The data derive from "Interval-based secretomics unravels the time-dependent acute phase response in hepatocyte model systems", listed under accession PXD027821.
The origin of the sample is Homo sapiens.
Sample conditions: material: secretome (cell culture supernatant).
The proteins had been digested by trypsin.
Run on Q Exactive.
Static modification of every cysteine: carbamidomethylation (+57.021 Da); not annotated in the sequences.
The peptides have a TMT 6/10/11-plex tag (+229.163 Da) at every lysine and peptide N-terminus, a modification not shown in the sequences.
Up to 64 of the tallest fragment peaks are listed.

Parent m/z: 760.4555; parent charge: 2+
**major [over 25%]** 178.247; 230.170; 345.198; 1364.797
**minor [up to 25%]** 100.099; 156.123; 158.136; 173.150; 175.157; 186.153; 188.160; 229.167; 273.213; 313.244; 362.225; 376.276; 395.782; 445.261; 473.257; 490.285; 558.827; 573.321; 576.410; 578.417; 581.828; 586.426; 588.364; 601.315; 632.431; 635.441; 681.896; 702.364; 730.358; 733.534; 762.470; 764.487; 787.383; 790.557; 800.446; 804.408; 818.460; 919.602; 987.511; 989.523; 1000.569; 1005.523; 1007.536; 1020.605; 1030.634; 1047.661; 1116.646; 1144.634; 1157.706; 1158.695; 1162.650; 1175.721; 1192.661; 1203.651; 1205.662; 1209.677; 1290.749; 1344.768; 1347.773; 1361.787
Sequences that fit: {"DQQEGKK": "99%"}
Molecular formula: C57[13C]12H117N14[15N]3O20
Calculated monoisotopic mass: 1518.8974 Da
Explained intensity: 49%
Organism: Homo sapiens
Neutral mass: 1518.896 Da
Stretches of unproven order: none
Fragment matches:
cleaved tag 230.170
b1 345.198
y3 790.557
b2 473.257
y1 376.276
b4 730.358
a3 573.321
b3 601.315
a2 445.261
a4 702.364
y4 919.602
y6 1175.721
y6-17 1158.695
b5 787.383
y2 733.534
y6^2 588.364
b6 1144.634
a6 1116.646
y5-17 1030.634
y6-18 1157.706
y5 1047.661